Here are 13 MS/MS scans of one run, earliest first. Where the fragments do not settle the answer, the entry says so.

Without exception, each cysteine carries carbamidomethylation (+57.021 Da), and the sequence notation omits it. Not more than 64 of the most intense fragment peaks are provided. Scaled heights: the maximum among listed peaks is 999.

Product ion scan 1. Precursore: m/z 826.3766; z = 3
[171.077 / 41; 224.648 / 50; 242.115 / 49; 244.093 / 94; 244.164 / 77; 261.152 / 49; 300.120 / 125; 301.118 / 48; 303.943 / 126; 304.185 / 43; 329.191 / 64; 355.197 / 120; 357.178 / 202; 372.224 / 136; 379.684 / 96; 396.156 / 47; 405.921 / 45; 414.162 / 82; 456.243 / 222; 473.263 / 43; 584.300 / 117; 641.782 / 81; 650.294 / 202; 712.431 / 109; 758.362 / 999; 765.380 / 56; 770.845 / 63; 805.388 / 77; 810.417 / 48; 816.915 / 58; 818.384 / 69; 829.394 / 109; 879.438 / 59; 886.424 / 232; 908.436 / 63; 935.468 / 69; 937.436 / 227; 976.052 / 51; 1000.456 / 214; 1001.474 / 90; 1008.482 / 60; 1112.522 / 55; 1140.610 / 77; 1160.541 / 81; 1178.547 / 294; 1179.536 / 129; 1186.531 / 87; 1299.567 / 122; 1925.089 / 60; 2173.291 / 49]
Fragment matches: y7 = 758.362, b14 = 1178.547, y9 = 886.424, b11 = 937.436, y10 = 1000.456, y13++ = 650.294, internal P[Oxidation]GE = 300.120, y13 = 1299.567, y8 = 829.394, y7++ = 379.684, b3 = 244.093, y12 = 1186.531, internal P[Oxidation]GEN = 414.162, b14-H2O = 1160.541, y13-NH3++ = 641.782, y3 = 329.191, y16++ = 770.845, internal PGS = 242.115, b4 = 301.118, internal P[Oxidation]G = 171.077
ID: GDAGPAGPKGEPGSP[Oxidation]GENGAP[Oxidation]GQMGPR
P(correct): 0.25
Other contenders: GDAGPAGPKGEPGSP[Oxidation]GENGAPGQM[Oxidation]GPR 0.15

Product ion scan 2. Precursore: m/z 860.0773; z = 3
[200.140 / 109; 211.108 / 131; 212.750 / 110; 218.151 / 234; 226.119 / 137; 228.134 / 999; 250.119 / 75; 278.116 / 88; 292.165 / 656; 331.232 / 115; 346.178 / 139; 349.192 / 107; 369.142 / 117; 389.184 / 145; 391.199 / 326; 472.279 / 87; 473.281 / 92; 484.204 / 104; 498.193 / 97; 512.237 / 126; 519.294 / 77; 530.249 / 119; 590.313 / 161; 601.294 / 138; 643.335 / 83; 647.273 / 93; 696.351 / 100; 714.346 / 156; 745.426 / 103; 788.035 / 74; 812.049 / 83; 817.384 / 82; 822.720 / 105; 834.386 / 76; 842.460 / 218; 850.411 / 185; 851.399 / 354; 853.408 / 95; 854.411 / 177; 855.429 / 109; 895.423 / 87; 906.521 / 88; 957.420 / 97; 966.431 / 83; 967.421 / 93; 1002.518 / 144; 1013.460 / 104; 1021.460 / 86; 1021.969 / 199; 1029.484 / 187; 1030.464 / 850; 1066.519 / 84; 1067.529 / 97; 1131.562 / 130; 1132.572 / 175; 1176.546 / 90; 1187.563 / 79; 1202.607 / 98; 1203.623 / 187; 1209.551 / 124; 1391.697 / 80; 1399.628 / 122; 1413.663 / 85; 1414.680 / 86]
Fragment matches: b2 = 228.134, y17++ = 1030.464, internal YK = 292.165, y7 = 851.399, b3 = 391.199, y2 = 218.151, y17-NH3++ = 1021.969, precursor-NH3+++ = 854.411, y10++ = 590.313, y6 = 714.346, internal PQ = 226.119, b2-NH3 = 211.108, b11 = 1399.628, a2 = 200.140, y3 = 349.192, y12++ = 696.351, y9 isotope = 1067.529, internal NY = 278.116, b7 = 895.423, y17-H2O++ = 1021.460, y9 = 1066.519, y12 = 1391.697, b4 = 519.294, internal NY-CO = 250.119
ID: LNYKPQEEYPDLSKHNNHMAK + a sodium ion in place of a proton (+21.982 Da) (site open)
P(correct): 0.90

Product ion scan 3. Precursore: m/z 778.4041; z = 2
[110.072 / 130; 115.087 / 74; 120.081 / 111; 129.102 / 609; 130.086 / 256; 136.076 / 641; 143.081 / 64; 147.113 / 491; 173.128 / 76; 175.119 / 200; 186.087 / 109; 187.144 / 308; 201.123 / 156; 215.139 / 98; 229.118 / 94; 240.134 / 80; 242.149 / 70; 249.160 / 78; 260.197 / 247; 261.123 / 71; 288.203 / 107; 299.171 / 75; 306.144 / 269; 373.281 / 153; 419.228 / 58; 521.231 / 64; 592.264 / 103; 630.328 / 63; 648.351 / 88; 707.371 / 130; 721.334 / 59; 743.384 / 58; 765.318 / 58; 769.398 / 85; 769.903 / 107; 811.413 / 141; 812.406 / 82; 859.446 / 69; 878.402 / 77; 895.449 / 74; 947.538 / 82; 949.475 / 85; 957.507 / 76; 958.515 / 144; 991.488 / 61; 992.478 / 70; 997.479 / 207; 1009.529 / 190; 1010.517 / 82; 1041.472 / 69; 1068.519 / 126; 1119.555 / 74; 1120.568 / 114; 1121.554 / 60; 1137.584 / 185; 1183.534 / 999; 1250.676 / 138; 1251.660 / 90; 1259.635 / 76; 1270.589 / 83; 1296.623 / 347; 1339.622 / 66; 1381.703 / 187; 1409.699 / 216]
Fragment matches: no assignments
ID: unassigned

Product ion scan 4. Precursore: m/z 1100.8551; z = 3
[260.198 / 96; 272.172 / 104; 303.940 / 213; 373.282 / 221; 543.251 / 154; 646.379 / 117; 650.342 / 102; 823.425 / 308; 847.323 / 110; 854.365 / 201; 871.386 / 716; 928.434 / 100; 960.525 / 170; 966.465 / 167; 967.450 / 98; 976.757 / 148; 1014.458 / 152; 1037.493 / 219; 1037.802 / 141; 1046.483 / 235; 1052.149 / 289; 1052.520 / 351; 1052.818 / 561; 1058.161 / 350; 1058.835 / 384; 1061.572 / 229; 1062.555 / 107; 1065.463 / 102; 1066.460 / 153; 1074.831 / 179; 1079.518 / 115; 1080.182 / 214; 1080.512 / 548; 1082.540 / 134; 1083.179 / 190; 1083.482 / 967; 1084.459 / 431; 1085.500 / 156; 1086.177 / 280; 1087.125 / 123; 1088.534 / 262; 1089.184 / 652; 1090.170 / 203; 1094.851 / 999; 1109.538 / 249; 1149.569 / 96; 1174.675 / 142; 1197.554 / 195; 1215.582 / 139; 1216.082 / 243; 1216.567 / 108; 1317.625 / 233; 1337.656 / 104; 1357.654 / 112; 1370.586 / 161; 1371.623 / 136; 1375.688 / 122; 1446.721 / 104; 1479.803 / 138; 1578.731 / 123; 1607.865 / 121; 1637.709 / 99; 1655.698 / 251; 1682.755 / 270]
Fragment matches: no assignments
ID: unassigned

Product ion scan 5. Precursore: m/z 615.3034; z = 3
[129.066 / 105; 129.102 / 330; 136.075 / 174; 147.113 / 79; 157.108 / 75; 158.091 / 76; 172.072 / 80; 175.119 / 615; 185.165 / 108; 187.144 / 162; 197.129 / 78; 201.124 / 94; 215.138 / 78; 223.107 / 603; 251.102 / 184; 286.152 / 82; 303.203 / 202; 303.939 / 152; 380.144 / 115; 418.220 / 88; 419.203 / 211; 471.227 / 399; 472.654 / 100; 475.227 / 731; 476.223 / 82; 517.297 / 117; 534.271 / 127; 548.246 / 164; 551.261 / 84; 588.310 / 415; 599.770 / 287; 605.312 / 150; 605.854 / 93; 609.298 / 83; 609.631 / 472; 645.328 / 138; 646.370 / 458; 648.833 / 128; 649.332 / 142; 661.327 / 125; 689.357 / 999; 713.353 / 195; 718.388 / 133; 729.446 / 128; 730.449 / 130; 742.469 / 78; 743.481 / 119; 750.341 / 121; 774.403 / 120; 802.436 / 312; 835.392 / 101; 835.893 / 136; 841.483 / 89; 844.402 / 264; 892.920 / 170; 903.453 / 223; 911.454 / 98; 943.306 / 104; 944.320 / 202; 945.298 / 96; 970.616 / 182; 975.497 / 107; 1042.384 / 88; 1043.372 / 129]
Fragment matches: y1 = 175.119, precursor-NH3+++ = 609.631, y6 = 646.370, y9++ = 471.227, b10++ = 599.770, y15++ = 844.402, b7 = 903.453, b3 = 419.203, y13++ = 713.353, b4 = 548.246, y12++ isotope = 649.332, y15-NH3++ = 835.893, y12++ = 648.833, b5 = 661.327, b13++ = 750.341, b15++ = 835.392, precursor-H2O+++ = 609.298, y1-NH3 = 158.091, y1-H2O = 157.108
ID: RFDEILEASDGIMVAR, carrying a sodium ion in place of a proton (+21.982 Da) at an undetermined site
P(correct): 0.90

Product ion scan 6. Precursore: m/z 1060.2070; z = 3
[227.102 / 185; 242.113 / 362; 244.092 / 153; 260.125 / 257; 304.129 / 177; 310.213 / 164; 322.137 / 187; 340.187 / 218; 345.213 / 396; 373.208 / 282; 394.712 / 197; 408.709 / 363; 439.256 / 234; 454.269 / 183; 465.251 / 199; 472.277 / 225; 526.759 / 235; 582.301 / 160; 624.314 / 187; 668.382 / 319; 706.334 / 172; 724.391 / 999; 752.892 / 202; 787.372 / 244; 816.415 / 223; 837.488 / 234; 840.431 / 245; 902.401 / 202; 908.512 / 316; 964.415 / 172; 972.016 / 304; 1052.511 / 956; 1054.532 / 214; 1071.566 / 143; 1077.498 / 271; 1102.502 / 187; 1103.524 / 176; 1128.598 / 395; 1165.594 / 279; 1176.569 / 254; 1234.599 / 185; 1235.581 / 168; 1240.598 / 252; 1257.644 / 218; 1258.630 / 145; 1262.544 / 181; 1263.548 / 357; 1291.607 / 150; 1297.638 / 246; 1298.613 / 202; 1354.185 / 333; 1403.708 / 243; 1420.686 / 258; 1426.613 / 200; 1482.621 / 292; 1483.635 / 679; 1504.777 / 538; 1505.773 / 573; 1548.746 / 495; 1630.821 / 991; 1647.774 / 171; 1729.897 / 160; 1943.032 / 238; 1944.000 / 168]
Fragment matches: y6 = 724.391, y14 = 1630.821, b16 = 1548.746, a4 = 345.213, y10 = 1128.598, b3-H2O = 242.113, y25++ = 1354.185, y8 = 908.512, b4 = 373.208, y12 = 1420.686, b3 = 260.125, y11-NH3 = 1240.598, y24++ = 1297.638, y26++ = 1403.708, y7 = 837.488, b5 = 472.277, y11 = 1257.644, b21++ = 1054.532, b5-H2O = 454.269, internal VPI = 310.213, y15 = 1729.897, y9 = 1071.566
ID: TTGIVLD[Dehydrated]SGDGVTHNVPIYEGYALPHAIMR
P(correct): 0.10
Other contenders: TTGIVLDSGD[Dehydrated]GVTHNVPIYEGYALPHAIMR 0.10; TTGIVLDSGDGVT[Dehydrated]HNVPIYEGYALPHAIMR 0.10

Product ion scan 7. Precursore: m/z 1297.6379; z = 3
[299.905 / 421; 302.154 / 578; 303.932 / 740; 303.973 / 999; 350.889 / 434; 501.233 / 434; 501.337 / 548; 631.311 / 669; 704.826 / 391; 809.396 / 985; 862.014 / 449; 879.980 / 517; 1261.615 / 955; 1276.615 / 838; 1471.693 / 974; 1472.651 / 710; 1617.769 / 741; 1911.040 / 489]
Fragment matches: y14++ = 809.396, y26++ = 1471.693, y10 = 1261.615, y10++ = 631.311, b3 = 302.154, y4 = 501.337
ID: MVALM[Oxidation]QEKNDLQLQVQAEADGLADAEERCDQLIK selected as M+2
P(correct): 0.55

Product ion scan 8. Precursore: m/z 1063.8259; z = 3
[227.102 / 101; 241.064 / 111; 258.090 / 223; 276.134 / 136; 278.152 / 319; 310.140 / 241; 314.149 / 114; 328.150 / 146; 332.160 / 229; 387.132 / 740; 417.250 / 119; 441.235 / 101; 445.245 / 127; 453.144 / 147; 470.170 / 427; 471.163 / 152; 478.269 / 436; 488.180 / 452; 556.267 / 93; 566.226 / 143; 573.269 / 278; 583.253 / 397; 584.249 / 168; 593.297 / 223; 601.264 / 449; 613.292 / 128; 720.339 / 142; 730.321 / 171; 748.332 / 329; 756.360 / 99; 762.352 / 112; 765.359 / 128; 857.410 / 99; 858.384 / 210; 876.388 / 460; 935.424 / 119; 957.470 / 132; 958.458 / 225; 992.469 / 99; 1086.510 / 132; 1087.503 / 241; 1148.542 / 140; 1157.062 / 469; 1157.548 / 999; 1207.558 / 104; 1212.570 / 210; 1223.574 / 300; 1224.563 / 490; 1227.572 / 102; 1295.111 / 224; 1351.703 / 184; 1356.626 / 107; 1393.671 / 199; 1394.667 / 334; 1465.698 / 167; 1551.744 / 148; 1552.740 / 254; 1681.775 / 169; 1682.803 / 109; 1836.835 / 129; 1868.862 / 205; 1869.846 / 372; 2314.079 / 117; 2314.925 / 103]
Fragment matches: y21++ = 1157.548, b3 = 387.132, y10 = 1224.563, b7 = 876.388, b4 = 488.180, b5 = 601.264, y4 = 478.269, b4-H2O = 470.170, b5-H2O = 583.253, y17 = 1869.846, y12 = 1394.667, b6 = 748.332, y2 = 278.152, a5 = 573.269, y14 = 1552.740, y9 = 1087.503, internal PET-H2O = 310.140, internal PSF = 332.160, y8 = 958.458, y23++ = 1295.111, b2 = 258.090, y5 = 593.297, b7-H2O = 858.384, y22-H2O++ = 1212.570, y25-NH3++ = 1393.671, b6-H2O = 730.321, y15 = 1681.775, y13 = 1465.698, internal PET = 328.150, a6 = 720.339, y21-H2O++ = 1148.542, internal FQ = 276.134, internal PSFI = 445.245, y17++ = 935.424, y21 = 2314.079, internal PSF-H2O = 314.149, b24++ = 1356.626, b10 = 1207.558, internal PETL = 441.235, internal PE = 227.102, y6 = 756.360, y7 = 857.410
ID: CPETLFQPSFIGMESAGIHETTYN[Deamidated]SIMK
P(correct): 0.99

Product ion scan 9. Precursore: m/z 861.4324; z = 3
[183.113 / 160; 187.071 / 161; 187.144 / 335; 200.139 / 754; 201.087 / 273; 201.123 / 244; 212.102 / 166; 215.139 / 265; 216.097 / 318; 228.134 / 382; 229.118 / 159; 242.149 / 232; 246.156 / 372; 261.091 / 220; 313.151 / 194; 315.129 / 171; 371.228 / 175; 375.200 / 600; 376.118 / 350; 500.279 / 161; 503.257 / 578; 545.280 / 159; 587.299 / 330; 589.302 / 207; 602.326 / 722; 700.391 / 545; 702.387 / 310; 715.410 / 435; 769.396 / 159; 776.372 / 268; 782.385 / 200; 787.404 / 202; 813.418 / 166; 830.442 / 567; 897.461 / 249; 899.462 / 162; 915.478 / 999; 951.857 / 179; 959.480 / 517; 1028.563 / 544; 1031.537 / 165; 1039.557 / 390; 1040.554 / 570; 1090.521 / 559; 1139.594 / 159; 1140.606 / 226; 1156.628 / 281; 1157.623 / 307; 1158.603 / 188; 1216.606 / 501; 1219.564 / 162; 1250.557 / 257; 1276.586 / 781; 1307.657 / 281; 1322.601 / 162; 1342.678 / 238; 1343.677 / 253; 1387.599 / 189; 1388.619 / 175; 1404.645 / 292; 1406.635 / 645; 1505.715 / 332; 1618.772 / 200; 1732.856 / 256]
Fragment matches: y11 = 1276.586, y5 = 602.326, y3 = 375.200, y4 = 503.257, y7 = 830.442, y9 = 1090.521, y8 = 959.480, y6 = 715.410, y2 = 246.156, internal MED = 376.118, y12 = 1404.645, internal QGE = 315.129, y7-NH3 = 813.418, y10 = 1219.564
ID: KKLETDISQIQGEMEDIVQEAR plus a sodium ion in place of a proton (+21.982 Da), site not determined
P(correct): 0.90

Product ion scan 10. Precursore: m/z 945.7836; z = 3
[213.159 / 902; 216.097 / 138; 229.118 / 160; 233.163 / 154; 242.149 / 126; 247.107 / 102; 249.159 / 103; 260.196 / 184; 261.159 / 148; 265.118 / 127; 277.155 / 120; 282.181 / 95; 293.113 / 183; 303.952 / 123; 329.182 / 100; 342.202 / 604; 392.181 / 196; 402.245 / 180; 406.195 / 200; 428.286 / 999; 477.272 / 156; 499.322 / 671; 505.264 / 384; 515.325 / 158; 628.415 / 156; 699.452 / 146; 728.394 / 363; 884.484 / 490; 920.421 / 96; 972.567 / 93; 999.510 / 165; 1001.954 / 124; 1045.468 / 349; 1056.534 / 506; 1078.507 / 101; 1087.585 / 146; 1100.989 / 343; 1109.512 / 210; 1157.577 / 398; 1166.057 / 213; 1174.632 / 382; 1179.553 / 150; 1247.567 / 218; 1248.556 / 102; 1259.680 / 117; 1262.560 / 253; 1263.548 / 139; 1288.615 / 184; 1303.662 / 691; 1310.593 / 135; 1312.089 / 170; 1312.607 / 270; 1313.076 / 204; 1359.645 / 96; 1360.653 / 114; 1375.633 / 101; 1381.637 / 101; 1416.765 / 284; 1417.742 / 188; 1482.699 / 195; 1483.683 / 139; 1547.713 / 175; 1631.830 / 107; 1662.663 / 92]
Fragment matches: y4 = 428.286, b2 = 213.159, y5 = 499.322, b3 = 342.202, y11 = 1056.534, y9 = 884.484, y12 = 1157.577, b4 = 505.264, y7 = 728.394, y20++ = 1045.468, y21-NH3++ = 1100.989, b10 = 1262.560, y23++ = 1247.567, internal EYL = 406.195, internal VEY = 392.181, y13 = 1288.615, y2 = 260.196, internal EY = 293.113, b13 = 1547.713, y24++ = 1312.089, y10 = 999.510, internal VE = 229.118, a4 = 477.272, internal QS = 216.097, internal EY-CO = 265.118, internal LQ = 242.149, y19++ = 1001.954, internal YL = 277.155, y14 isotope = 1360.653, internal YL-CO = 249.159, b11 = 1375.633, internal LQS = 329.182, y18++ = 920.421, y14 = 1359.645, internal PAL = 282.181
ID: IVEYLQSYDEITAMTGDGVNDAPALK + a sodium ion in place of a proton (+21.982 Da) (site open)
P(correct): 0.90

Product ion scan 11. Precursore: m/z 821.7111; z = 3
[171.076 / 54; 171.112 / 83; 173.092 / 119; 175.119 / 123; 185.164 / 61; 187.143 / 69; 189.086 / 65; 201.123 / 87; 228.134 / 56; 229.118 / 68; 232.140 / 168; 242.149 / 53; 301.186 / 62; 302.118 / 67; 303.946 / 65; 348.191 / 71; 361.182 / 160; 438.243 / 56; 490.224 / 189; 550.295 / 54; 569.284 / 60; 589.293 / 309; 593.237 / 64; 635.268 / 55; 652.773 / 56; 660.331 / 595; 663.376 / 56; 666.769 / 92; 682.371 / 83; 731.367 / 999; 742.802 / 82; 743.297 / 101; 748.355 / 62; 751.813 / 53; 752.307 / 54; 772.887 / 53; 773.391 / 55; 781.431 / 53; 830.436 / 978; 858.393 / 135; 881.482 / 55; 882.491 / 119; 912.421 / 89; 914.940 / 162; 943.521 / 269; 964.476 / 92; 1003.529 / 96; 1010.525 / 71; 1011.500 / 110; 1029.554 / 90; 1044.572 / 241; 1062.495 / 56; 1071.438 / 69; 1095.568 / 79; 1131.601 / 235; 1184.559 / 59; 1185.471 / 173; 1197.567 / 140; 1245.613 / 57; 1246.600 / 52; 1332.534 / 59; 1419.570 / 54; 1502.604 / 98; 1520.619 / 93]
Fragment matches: y7 = 731.367, y8 = 830.436, y6 = 660.331, y5 = 589.293, y9 = 943.521, y10 = 1044.572, y11 = 1131.601, y4 = 490.224, b11 = 1185.471, y2 = 232.140, y17++ = 914.940, y3 = 361.182, y16++ = 858.393, y1 = 175.119, b2 = 173.092, b14-H2O = 1502.604, b14 = 1520.619, y18++ = 964.476, internal VE-CO = 201.123, internal VA = 171.112, internal VE = 229.118, internal ST = 189.086, b7 = 748.355, b12 = 1332.534, b6 = 635.268, b13 = 1419.570, internal ST-H2O = 171.076, internal VAA = 242.149
ID: TASEM[Oxidation]VLADDNFSTIVAAVEEGR plus a sodium ion in place of a proton (+21.982 Da), site not determined
P(correct): 0.90

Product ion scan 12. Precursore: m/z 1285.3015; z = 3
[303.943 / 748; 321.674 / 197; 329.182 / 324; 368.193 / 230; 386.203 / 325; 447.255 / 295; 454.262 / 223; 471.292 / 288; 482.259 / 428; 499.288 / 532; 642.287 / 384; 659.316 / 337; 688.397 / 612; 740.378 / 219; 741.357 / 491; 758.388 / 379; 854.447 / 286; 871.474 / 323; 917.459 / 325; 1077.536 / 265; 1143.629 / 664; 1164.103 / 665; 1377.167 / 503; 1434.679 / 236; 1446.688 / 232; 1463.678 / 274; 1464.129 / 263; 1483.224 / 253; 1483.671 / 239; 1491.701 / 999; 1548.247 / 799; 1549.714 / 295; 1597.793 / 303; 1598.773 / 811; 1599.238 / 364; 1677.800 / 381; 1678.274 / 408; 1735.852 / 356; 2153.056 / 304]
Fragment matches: y28++ = 1491.701, y29++ = 1548.247, y10 = 1143.629, y6 = 688.397, b5 = 499.288, y25++ = 1377.167, b7-NH3 = 741.357, b5-NH3 = 482.259, b6-NH3 = 642.287, y31++ = 1677.800, b7 = 758.388, b6 = 659.316, b4 = 386.203, y8 = 917.459, internal ITN = 329.182, b8 = 871.474, y30++ = 1597.793, y4 = 447.255, a5 = 471.292, b8-NH3 = 854.447, y26++ = 1434.679, b4-H2O = 368.193, b7-H2O = 740.378
ID: GITNLCVIGGDGSLTGADTFRSEWSDLLNDLQKDGK selected as M+1
P(correct): 0.90

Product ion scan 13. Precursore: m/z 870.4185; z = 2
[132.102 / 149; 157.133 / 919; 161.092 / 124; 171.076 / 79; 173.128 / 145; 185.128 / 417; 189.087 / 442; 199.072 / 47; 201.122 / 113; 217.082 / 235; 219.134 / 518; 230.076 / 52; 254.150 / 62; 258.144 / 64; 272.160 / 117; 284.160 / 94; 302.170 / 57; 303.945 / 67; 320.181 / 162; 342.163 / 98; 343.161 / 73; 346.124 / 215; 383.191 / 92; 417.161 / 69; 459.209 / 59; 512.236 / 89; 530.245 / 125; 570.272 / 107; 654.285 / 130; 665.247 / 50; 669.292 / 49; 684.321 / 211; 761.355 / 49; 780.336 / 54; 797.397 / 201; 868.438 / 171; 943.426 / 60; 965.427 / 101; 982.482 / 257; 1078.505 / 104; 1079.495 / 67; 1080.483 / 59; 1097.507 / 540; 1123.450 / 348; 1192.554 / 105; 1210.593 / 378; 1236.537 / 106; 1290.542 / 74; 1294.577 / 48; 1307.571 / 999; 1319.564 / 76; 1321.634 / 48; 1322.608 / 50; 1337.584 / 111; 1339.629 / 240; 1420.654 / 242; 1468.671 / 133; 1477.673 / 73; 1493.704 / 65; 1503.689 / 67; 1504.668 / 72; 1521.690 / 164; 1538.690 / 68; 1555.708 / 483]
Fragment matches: b12 = 1307.571, a2 = 157.133, y10 = 1097.507, y2 = 219.134, y14 = 1555.708, internal TS = 189.087, b2 = 185.128, y11 = 1210.593, y9 = 982.482, b13 = 1420.654, y12 = 1339.629, internal SE = 217.082, internal SEE = 346.124, y6 = 684.321, y7 = 797.397, y8 = 868.438, b14 = 1521.690, y3 = 320.181, y1 = 132.102, y13 = 1468.671, b5 = 530.245, internal TS-CO = 161.092, b3 = 272.160, y2-H2O = 201.122, y5 = 570.272, b4-H2O = 383.191, b5-H2O = 512.236, internal TS-H2O = 171.076, b12-NH3 = 1290.542, internal LDN = 343.161, b14-NH3 = 1504.668, y14-NH3 = 1538.690, b14-H2O = 1503.689, y10-H2O = 1079.495, a14 = 1493.704, b3-H2O = 254.150, b9 = 943.426, internal ISEE = 459.209, y10-NH3 = 1080.483, y3-H2O = 302.170, internal DN = 230.076, y12-NH3 = 1322.608, y12-H2O = 1321.634, internal SE-H2O = 199.072
ID: AISEELDNALNDITSL + a sodium ion in place of a proton (+21.982 Da) (site open)
P(correct): 0.90

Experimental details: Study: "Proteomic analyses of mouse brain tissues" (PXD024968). The biological source of the sample is Mus musculus. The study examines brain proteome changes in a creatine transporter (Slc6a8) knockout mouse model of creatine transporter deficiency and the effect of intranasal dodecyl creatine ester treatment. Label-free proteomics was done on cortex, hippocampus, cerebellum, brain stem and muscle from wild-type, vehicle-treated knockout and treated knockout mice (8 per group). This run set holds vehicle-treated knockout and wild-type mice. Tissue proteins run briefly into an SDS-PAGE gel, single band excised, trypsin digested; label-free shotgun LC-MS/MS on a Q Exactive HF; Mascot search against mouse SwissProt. The proteins were cleaved with trypsin. Precursors were fragmented using HCD; instrument: Q Exactive HF.